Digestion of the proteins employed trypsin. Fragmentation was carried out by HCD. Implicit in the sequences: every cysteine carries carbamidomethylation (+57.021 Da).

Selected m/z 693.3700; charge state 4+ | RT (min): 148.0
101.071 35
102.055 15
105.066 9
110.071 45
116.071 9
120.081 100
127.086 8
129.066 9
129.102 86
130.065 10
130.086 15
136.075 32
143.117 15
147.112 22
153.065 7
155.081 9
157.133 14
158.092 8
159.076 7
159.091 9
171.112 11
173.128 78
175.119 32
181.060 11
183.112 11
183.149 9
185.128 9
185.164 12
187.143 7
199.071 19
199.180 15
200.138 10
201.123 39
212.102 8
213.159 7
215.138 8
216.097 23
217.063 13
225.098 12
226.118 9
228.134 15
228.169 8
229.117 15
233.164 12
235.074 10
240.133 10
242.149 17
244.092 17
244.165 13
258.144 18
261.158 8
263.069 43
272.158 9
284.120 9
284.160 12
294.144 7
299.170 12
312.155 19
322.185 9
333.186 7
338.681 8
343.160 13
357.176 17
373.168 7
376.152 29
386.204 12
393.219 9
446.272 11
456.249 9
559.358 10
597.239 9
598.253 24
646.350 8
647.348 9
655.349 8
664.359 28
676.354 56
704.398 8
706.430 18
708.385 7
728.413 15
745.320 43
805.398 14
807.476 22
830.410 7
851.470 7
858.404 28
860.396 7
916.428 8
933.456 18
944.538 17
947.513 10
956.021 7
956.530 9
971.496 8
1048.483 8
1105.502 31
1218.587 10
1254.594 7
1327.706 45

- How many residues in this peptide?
  25 residues in total.

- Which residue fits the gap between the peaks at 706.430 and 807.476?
  The distance between the peaks is 101.046, which fits the residue mass of threonine (T), 101.048.

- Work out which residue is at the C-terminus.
  Arginine, symbol R.

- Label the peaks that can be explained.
  175.119 (y1), 333.186 (y3), 446.272 (y4), 559.358 (y5), 706.430 (y6), 807.476 (y7), 944.538 (y8), 1327.706 (y12), 664.359 (y12++), 728.413 (y13++), 956.021 (y17++), 263.069 (b2), 376.152 (b3), 158.092 (y1-NH3), 655.349 (y12-H2O++), 947.513 (y17-NH3++), 199.071 (b2-CH4SO), 312.155 (b3-CH4SO), 235.074 (a2), 240.133 (internal ISG-H2O), 258.144 (internal ISG), 272.158 (internal ITG), 299.170 (internal GLQ), 343.160 (internal VQD), 357.176 (internal QDI), 386.204 (internal SGLQ), 101.071 (imm. Q), 110.071 (imm. H), 120.081 (imm. F), 956.530 (y17++ iso1)

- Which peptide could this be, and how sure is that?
  M[+15.9949]DISGLQVQDIVKPNTAHTFIITGR, 99%
Another precursor seems to contribute: SHSSAQFLIGDQEPWAFR (3+), giving 225.098 (b2), 322.185 (y2), 676.354 (y5), 805.398 (y6), 858.404 (b8), 933.456 (y7), 971.496 (b9), 1048.483 (y8), 1105.502 (y9), 1218.587 (y10)